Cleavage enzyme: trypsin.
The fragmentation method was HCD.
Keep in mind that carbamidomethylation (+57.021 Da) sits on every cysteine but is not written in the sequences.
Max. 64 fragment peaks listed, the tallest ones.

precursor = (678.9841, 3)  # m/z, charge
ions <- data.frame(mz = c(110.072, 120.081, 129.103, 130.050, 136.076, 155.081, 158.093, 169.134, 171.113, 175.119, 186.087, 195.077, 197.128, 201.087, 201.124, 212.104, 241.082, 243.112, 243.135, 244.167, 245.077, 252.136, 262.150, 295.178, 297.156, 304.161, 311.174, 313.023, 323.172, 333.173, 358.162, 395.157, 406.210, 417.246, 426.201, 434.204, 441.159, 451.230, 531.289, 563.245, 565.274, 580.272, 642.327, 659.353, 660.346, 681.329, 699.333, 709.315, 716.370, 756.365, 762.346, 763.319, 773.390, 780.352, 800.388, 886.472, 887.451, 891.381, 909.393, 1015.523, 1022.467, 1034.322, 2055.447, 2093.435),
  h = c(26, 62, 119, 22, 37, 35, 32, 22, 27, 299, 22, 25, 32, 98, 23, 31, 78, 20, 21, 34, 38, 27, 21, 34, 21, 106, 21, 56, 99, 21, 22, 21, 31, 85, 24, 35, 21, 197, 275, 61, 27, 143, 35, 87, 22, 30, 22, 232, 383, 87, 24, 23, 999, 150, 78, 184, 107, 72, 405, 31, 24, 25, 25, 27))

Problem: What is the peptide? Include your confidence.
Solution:
1. (pyro)-QEPGPAQEEAELGGQNLER | 0.99

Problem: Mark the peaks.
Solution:
155.081	internal PG
158.093	y1-17
171.113	internal LG
175.119	y1
186.087	internal GQ
201.087	internal EA
241.082	b2
243.135	internal EL
252.136	internal PGP
297.156	internal PAQ
304.161	y2
323.172	internal PGPA
395.157	b4
417.246	y3
426.201	internal PAQE
451.230	internal PGPAQ
531.289	y4
563.245	b6
580.272	internal PGPAQE
642.327	y5-17
659.353	y5
716.370	y6
756.365	y7-17
773.390	y7
886.472	y8
1015.523	y9

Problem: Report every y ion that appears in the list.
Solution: y1, y2, y3, y4, y5, y6, y7, y8 and y9.

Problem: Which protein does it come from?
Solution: Break repair meiotic recombinase recruitment factor 1 (BRME1, Q0VDD7), residues 450 to 468.